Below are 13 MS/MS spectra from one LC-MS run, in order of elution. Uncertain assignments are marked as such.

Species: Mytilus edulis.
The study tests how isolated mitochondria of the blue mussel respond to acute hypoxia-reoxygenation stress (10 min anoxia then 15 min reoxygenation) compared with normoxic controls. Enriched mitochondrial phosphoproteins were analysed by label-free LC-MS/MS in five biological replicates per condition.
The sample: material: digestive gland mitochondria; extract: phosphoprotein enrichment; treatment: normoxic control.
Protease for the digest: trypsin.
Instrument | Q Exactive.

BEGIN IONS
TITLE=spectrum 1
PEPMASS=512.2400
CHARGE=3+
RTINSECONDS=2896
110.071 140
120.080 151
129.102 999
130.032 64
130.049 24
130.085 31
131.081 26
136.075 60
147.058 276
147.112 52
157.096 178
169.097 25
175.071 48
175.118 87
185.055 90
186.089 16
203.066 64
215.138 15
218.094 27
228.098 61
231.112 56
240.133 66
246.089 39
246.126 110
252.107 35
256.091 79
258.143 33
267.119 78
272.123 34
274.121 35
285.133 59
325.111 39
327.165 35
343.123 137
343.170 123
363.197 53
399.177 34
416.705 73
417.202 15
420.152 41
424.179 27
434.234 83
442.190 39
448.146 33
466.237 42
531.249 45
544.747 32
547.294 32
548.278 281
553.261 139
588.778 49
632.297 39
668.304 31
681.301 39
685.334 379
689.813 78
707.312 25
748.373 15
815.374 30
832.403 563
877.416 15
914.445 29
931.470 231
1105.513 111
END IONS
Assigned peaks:
175.118 → y1 +R
363.197 → y3 +ST
434.234 → y4 +A
548.278 → y5 +N
685.334 → y6 +H
343.170 → y6 2+
832.403 → y7 +F
416.705 → y7 2+
931.470 → y8 +V
466.237 → y8 2+
1105.513 → y9 +C[+71.0371]
553.261 → y9 2+
588.778 → y10 2+ +A
632.297 → y11 2+ +S
689.813 → y12 2+ +D
157.096 → b2 +GV
272.123 → b3 +D
531.249 → y5-NH3
668.304 → y6-NH3
815.374 → y7-NH3
914.445 → y8-NH3
544.747 → y9-NH3 2+
681.301 → y12-NH3 2+
129.102 → a2
175.071 → int. DS-CO
185.055 → int. DS-H2O
203.066 → int. DS
218.094 → int. AC[+71.0371]-CO
246.089 → int. AC[+71.0371]
246.126 → int. C[+71.0371]V-CO
252.107 → int. HN
274.121 → int. C[+71.0371]V
285.133 → int. FH
399.177 → int. FHN
448.146 → int. DSAC[+71.0371]
110.071 → imm(H)
120.080 → imm(F)
Best match: GVDSAC[+71.0371]VFHNASTR (prob. 90%)

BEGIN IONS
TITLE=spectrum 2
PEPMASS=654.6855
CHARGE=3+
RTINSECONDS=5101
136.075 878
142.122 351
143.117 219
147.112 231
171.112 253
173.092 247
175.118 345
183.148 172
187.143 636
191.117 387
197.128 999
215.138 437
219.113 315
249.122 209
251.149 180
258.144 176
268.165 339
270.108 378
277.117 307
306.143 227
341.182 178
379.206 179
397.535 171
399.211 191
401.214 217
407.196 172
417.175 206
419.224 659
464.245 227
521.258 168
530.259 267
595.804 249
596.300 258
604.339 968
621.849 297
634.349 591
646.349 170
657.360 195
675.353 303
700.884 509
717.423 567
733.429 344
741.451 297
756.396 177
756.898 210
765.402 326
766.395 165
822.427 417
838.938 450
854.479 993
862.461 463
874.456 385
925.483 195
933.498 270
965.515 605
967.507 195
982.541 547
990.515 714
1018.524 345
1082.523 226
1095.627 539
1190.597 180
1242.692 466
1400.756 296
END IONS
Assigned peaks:
147.112 → y1 +K
419.224 → y4 +GSQ
604.339 → y5 +K[+57.0215]
717.423 → y6 +I
854.479 → y7 +H
982.541 → y8 +Q
1095.627 → y9 +L
1242.692 → y10 +F
621.849 → y10 2+
1400.756 → y12 +SA
700.884 → y12 2+
765.402 → y13 2+ +E
838.938 → y14 2+ +F
874.456 → y15 2+ +A
215.138 → b2 +IT
258.144 → y2-NH3
173.092 → y3-NH3 2+
401.214 → y4-H2O
965.515 → y8-NH3
756.396 → y13-H2O 2+
756.898 → y13-NH3 2+
197.128 → b2-H2O
268.165 → b3-H2O
187.143 → a2
191.117 → int. AF-CO
219.113 → int. AF
249.122 → int. FE-CO
251.149 → int. HI
277.117 → int. FE
306.143 → int. SAF
379.206 → int. LQH
Best match: ITAFESAFLQHIK[+57.0215]GSQK (prob. 75%)

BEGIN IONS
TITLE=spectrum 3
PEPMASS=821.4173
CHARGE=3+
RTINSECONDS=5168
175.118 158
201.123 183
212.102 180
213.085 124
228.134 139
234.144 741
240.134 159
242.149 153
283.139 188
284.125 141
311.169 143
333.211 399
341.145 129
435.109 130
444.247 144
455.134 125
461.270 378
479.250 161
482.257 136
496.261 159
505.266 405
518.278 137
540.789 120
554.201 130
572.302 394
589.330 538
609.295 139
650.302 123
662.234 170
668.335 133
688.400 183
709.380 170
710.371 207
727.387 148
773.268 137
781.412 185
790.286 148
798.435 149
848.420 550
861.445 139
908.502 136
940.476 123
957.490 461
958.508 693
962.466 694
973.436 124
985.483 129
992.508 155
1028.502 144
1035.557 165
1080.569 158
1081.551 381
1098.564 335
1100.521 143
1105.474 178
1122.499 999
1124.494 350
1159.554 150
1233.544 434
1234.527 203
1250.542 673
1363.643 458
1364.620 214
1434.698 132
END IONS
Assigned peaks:
234.144 → y2 +SK
333.211 → y3 +V
461.270 → y4 +Q
589.330 → y5 +Q
688.400 → y6 +V
848.420 → y7 +C[+57.0215]
962.466 → y8 +N
1122.499 → y9 +C[+57.0215]
1250.542 → y10 +Q
1363.643 → y11 +I
1434.698 → y12 +A
727.387 → b6
798.435 → b7 +A
1098.564 → b10 +QTA
444.247 → y4-NH3
572.302 → y5-NH3
1105.474 → y9-NH3
1233.544 → y10-NH3
240.134 → b2-NH3
482.257 → b4-NH3
709.380 → b6-H2O
710.371 → b6-NH3
781.412 → b7-NH3
505.266 → b9-H2O 2+
1080.569 → b10-H2O
1081.551 → b10-NH3
540.789 → b10-H2O 2+
228.134 → int. VQ
242.149 → int. IQ
435.109 → int. C[+57.0215]NC[+57.0215]
Best match: QKLEDIAQTAIQC[+57.0215]NC[+57.0215]VQQVSK isolated at M+1 (prob. 99%)

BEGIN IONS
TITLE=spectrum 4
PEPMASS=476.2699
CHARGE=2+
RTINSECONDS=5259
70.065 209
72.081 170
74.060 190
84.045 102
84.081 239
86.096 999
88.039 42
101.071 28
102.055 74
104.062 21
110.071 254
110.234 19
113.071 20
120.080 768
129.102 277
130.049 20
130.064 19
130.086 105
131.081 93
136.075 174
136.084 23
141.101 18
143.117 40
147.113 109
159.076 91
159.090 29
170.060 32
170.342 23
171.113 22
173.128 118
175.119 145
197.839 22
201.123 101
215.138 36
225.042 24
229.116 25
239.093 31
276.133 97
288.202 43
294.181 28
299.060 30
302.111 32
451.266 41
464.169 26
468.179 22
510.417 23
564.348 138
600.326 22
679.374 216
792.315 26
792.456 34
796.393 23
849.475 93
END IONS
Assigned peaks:
175.119 → y1 +R
288.202 → y2 +L
451.266 → y3 +Y
564.348 → y4 +L
679.374 → y5 +D
792.456 → y6 +L
849.475 → y7 +G
159.076 → b2 +TG
74.060 → a1
131.081 → a2
143.117 → int. GL-CO
171.113 → int. GL
201.123 → int. LD-CO
229.116 → int. LD
86.096 → imm(L/I)
88.039 → imm(D)
136.075 → imm(Y)
Best match: TGLDLYLR isolated at M+1 (prob. 50%); TGIDLYLR isolated at M+1 (prob. 50%)

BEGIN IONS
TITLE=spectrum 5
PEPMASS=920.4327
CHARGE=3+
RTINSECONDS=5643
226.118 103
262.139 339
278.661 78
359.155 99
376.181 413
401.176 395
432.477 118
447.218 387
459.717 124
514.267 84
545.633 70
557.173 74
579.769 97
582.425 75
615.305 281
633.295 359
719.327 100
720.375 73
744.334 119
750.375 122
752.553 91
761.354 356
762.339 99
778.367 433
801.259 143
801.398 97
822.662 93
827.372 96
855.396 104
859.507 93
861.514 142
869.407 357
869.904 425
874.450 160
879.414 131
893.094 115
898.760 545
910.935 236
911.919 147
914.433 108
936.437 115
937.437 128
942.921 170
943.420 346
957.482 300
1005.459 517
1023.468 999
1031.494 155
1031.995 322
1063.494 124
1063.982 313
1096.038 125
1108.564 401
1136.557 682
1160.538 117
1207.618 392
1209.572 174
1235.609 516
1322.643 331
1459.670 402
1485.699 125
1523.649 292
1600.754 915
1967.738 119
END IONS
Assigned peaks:
262.139 → y2 +DK
376.181 → y3 +N
447.218 → y4 +A
633.295 → y5 +W
761.354 → y6 +Q
874.450 → y7 +I
579.769 → y9 2+ +HM[+15.9949]
1523.649 → y12 +SYD
762.339 → y12 2+
911.919 → y15 2+ +SLV
401.176 → b3 +RED
514.267 → b4 +L
615.305 → b5 +T
778.367 → b6 +Y
879.414 → b7 +T
936.437 → b8 +G
1023.468 → b9 +S
1136.557 → b10 +L
1235.609 → b11 +V
1322.643 → b12 +S
1485.699 → b13 +Y
1600.754 → b14 +D
869.407 → b15 2+ +H
942.921 → b16 2+ +M[+15.9949]
1063.494 → b18 2+ +IQ
359.155 → y3-NH3
744.334 → y6-NH3
1063.982 → y18-NH3 2+
459.717 → b8-H2O 2+
1005.459 → b9-H2O
750.375 → a6
1108.564 → a10
898.760 → parent-CH4SO 3+
869.904 → b15 2+ 13C
937.437 → b8 13C
943.420 → b16 2+ 13C
Best match: REDLTYTGSLVSYDHM[+15.9949]IQWANDK isolated at M+1 (prob. 99%)

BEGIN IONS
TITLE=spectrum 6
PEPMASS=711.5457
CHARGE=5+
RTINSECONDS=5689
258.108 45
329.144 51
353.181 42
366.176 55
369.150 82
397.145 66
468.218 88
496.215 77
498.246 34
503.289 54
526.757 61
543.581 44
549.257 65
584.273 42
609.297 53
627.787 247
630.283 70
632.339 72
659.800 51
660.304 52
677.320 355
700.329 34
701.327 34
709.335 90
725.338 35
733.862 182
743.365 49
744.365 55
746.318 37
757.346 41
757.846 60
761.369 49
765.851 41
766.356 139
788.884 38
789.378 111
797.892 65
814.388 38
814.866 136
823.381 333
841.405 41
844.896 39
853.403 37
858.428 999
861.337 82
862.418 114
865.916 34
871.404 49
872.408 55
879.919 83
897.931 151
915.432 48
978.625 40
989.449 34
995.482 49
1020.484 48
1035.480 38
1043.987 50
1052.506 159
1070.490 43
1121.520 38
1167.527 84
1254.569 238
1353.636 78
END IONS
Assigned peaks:
503.289 → y4
632.339 → y5 +E
761.369 → y6 +E
858.428 → y7 +P
995.482 → y8 +H
498.246 → y8 2+
1052.506 → y9 +G
526.757 → y9 2+
1167.527 → y10 +D
584.273 → y10 2+
1254.569 → y11 +S
627.787 → y11 2+
1353.636 → y12 +V
677.320 → y12 2+
733.862 → y13 2+ +L
797.892 → y14 2+ +Q
862.418 → y15 2+ +E
897.931 → y16 2+ +A
366.176 → b3 +DLH
746.318 → b6 +NHE
861.337 → b7 +D
989.449 → b8 +K
659.800 → b11 2+ +VTE
709.335 → b12 2+ +V
766.356 → b13 2+ +N
823.381 → b14 2+ +N
549.257 → b14 3+
879.919 → b15 2+ +L
915.432 → b16 2+ +A
1043.987 → b18 2+ +EQ
853.403 → b23 3+
743.365 → y6-H2O
841.405 → y7-NH3
1035.480 → y9-NH3
788.884 → y14-H2O 2+
789.378 → y14-NH3 2+
1070.490 → b9-H2O
700.329 → b12-H2O 2+
757.346 → b13-H2O 2+
757.846 → b13-NH3 2+
814.866 → b14-NH3 2+
871.404 → b15-NH3 2+
258.108 → int. EQ
329.144 → int. AEQ
397.145 → int. SDGH
660.304 → b11 2+ 13C
744.365 → y6-H2O 13C
Best match: DLHNHEDKVTEVNNLAEQLVSDGHPEENTIR isolated at M+1 (prob. 99%)

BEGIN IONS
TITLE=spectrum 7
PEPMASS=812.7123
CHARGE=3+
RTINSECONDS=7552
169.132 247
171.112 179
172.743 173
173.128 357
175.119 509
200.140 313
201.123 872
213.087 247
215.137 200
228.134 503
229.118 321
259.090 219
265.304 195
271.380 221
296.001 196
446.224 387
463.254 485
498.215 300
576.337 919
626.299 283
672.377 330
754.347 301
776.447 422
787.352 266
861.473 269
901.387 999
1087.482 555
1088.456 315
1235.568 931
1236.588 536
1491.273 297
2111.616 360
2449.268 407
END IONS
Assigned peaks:
463.254 → y4
576.337 → y5 +I
776.447 → y7 +SL
1235.568 → y11
200.140 → b2 +KA
787.352 → b7
901.387 → b8 +N
1087.482 → b9 +W
446.224 → y4-NH3
173.128 → int. SL-CO
201.123 → int. SL
228.134 → int. LN
229.118 → int. DL
Best match: KADDDLENWLNDDDSLIQTSK isolated at M+1 (prob. 90%)

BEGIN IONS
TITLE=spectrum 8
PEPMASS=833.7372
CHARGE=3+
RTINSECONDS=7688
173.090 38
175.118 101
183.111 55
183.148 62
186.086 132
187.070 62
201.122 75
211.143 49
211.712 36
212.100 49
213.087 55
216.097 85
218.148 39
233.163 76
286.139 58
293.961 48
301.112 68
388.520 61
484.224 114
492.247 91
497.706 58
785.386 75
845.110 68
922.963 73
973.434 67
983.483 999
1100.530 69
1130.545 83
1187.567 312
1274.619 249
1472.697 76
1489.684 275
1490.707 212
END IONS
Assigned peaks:
175.118 → y1 +R
484.224 → y4 +HGD
785.386 → y7 +TSI
983.483 → y9 +PT
492.247 → y9 2+
1130.545 → y10 +F
1187.567 → y11 +G
1274.619 → y12 +S
1489.684 → y14 +SQ
186.086 → b2 +NA
301.112 → b3 +D
173.090 → int. AT
183.111 → int. LS-H2O
187.070 → int. AD
201.122 → int. LS
216.097 → int. SQ
Best match: NADFLATYLSQSGFPTTSIHGDR isolated at M+1 (prob. 90%)

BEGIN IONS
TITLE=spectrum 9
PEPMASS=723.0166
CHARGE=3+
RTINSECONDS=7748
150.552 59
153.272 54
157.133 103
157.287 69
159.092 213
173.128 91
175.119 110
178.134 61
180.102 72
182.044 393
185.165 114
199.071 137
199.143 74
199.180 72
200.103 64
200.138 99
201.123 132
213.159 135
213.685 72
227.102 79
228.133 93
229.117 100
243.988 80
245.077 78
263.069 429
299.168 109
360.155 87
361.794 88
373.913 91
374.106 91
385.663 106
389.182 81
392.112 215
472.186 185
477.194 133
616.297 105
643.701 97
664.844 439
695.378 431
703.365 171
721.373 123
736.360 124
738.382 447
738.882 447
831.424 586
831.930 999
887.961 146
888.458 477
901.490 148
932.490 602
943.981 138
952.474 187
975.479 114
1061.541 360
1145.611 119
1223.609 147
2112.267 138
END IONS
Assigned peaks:
175.119 → y1 +R
721.373 → y5
738.382 → y12 2+
831.424 → y13 2+ +W
887.961 → y14 2+ +L
263.069 → b2 +DM[+15.9949]
392.112 → b3 +E
703.365 → y5-H2O
943.981 → y15-NH3 2+
199.071 → b2-CH4SO
159.092 → imm(W)
738.882 → y12 2+ 13C
831.930 → y13 2+ 13C
888.458 → y14 2+ 13C
Best match: DM[+15.9949]ELWAQVLVEDNEFRR isolated at M+1 (prob. 90%)

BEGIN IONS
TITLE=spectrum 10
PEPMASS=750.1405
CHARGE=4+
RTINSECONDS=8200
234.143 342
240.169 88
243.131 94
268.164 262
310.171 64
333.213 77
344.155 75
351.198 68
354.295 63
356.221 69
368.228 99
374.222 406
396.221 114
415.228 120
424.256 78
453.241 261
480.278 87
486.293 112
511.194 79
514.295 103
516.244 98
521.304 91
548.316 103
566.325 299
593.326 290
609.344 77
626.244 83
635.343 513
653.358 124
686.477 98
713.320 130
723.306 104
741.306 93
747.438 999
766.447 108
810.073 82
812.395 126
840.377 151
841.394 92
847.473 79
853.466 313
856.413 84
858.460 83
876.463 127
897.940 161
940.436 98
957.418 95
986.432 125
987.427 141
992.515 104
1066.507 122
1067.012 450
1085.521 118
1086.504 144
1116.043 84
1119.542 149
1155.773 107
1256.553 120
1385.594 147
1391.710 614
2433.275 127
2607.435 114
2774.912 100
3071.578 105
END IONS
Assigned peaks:
234.143 → y2 +SK
333.213 → y3 +V
480.278 → y4 +F
747.438 → y7 +PGI
374.222 → y7 2+
1391.710 → y13
1066.507 → y21 2+
1116.043 → y22 2+ +V
396.221 → b5
453.241 → b6 +G
566.325 → b7 +L
653.358 → b8 +S
766.447 → b9 +I
858.460 → y8-H2O
548.316 → b7-H2O
635.343 → b8-H2O
368.228 → a5
268.164 → int. GPL
415.228 → int. PGIF
514.295 → int. PGIFV
516.244 → int. PFGVD
1067.012 → y21 2+ 13C
Best match: AGGPLGLSIVGGSDLSSHPFGVDEPGIFVSK isolated at M+1 (prob. 90%)

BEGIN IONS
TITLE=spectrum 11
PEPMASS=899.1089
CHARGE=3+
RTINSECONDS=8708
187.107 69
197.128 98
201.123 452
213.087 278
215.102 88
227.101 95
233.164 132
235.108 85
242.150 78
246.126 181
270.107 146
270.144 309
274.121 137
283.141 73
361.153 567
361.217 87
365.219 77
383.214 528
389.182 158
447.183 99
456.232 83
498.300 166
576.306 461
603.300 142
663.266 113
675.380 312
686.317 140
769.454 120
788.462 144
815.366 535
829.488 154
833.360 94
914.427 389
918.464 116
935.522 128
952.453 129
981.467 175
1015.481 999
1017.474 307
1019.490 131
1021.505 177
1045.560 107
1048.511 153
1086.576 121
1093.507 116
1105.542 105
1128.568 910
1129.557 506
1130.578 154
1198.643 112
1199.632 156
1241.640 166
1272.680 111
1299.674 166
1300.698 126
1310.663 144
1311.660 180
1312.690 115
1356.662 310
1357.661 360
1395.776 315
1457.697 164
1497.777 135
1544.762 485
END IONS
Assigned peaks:
383.214 → y3 +HAR
686.317 → y6 +TSD
815.366 → y7 +E
914.427 → y8 +V
1015.481 → y9 +T
1128.568 → y10 +I
1241.640 → y11 +I
1356.662 → y12 +D
1457.697 → y13 +T
1544.762 → y14 +S
952.453 → y17 2+ +PDF
201.123 → b2 +SL
361.153 → b3 +C[+57.0215]
456.232 → b4-H2O
603.300 → b5-H2O
213.087 → int. PD
235.108 → int. FS
246.126 → int. LC[+57.0215]-CO
270.107 → int. GPD
274.121 → int. LC[+57.0215]
447.183 → int. PDFS
1357.661 → y12 13C
Best match: SLC[+57.0215]LFLGPDFSTDIITVETSDHAR isolated at M+1 (prob. 99%)

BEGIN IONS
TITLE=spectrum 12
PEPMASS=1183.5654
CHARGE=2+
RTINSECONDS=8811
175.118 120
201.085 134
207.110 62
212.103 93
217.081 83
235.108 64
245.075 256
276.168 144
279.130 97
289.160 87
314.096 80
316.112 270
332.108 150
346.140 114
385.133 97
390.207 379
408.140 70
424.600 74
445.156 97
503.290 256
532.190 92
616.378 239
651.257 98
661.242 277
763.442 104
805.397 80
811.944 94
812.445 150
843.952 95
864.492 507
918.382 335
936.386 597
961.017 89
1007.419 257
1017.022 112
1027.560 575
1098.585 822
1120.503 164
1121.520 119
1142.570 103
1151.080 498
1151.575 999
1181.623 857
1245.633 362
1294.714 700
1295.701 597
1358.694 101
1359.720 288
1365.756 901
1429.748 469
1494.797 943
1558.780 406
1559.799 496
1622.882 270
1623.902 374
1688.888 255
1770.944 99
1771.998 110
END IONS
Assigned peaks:
175.118 → y1 +R
289.160 → y2 +N
390.207 → y3 +T
503.290 → y4 +L
616.378 → y5 +L
763.442 → y6 +F
864.492 → y7 +T
1027.560 → y8 +Y
1098.585 → y9 +A
1245.633 → y10 +M[+15.9949]
1358.694 → y11 +L
1429.748 → y12 +A
1558.780 → y13 +E
843.952 → y14 2+ +K
201.085 → b2 +AE
316.112 → b3 +D
445.156 → b4 +E
532.190 → b5 +S
936.386 → b8 +FKE
1007.419 → b9 +A
1120.503 → b10 +L
1181.623 → y10-CH4SO
1294.714 → y11-CH4SO
1622.882 → y14-CH4SO
811.944 → y14-CH4SO 2+
1017.022 → y17-NH3 2+
661.242 → b6-H2O
918.382 → b8-H2O
207.110 → int. SF-CO
217.081 → int. ES
235.108 → int. SF
245.075 → int. ED
276.168 → int. FK
314.096 → int. DES-H2O
332.108 → int. DES
812.445 → y14-CH4SO 2+ 13C
Best match: AEDESFKEALM[+15.9949]AYTFLLTNR isolated at M+1 (prob. 90%)

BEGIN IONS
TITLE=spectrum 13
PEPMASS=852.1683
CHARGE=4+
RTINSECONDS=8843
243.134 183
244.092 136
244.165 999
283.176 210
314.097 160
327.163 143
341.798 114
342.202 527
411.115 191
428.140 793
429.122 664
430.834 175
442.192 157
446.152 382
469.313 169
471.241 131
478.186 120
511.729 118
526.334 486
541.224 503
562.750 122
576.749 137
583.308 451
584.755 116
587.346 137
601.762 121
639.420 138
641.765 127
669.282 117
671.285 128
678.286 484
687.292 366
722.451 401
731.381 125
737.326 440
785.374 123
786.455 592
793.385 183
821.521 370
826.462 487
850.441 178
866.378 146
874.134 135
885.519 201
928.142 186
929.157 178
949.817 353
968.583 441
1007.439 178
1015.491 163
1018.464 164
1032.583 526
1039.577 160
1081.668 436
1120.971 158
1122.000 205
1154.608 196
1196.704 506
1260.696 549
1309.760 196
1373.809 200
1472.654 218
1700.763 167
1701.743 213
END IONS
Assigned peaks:
244.165 → y2 +PK
469.313 → y4 +PK
526.334 → y5 +G
639.420 → y6 +L
786.455 → y7 +M[+15.9949]
885.519 → y8 +V
1032.583 → y9 +F
1260.696 → y11 +DL
244.092 → b2 +QD
446.152 → b4 +SD
722.451 → y7-CH4SO
821.521 → y8-CH4SO
1196.704 → y11-CH4SO
314.097 → b3-NH3
428.140 → b4-H2O
429.122 → b4-NH3
541.224 → b5-H2O
1007.439 → b18-NH3 2+
283.176 → int. GPK
342.202 → int. IDL
442.192 → int. PQTD
Best match: QDSDIPQTDTHWFSESGVIDLFVM[+15.9949]LGPKPK isolated at M+2 (prob. 85%)